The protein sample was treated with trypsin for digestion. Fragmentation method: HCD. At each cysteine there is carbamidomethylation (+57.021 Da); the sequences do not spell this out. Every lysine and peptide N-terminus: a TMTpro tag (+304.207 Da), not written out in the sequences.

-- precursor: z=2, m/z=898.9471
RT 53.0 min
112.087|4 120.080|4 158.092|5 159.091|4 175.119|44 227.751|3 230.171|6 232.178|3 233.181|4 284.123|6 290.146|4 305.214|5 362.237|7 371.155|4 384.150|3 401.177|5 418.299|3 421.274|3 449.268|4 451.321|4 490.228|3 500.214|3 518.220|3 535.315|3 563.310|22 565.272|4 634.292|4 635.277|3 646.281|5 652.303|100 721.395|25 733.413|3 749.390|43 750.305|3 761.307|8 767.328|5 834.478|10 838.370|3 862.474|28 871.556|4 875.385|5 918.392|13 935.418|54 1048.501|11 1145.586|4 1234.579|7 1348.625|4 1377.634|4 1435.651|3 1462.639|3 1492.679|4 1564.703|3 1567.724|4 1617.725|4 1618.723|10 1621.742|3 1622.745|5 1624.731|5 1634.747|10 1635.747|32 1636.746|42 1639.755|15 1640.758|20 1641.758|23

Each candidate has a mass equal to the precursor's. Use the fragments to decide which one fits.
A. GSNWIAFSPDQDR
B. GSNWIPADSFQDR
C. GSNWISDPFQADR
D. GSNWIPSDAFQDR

Candidate B: GSNWIPADSFQDR. Matched b and y fragment ions: 13 for A, 17 for B, 13 for C and 15 for D.

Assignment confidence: confident, 99%
Annotated peaks: 112.09 (imm. R-NH3), 120.08 (imm. F), 158.09 (y1-NH3), 159.09 (imm. W), 175.12 (y1), 284.12 (internal PAD), 290.15 (y2), 305.21 (intact tag), 362.24 (b1), 371.16 (internal PADS), 401.18 (y3-NH3), 421.27 (a2), 449.27 (b2), 518.22 (internal PADSF), 535.32 (a3), 563.31 (b3), 565.27 (y4), 634.29 (y5-H2O), 635.28 (y5-NH3), 646.28 (internal PADSFQ), 652.30 (y5), 721.40 (a4), 749.39 (b4), 750.31 (y6-NH3), 767.33 (y6), 834.48 (a5), 838.37 (y7), 862.47 (b5), 918.39 (y8-NH3), 935.42 (y8), 1048.50 (y9), 1145.59 (b8), 1234.58 (y10), 1348.63 (y11), 1435.65 (y12)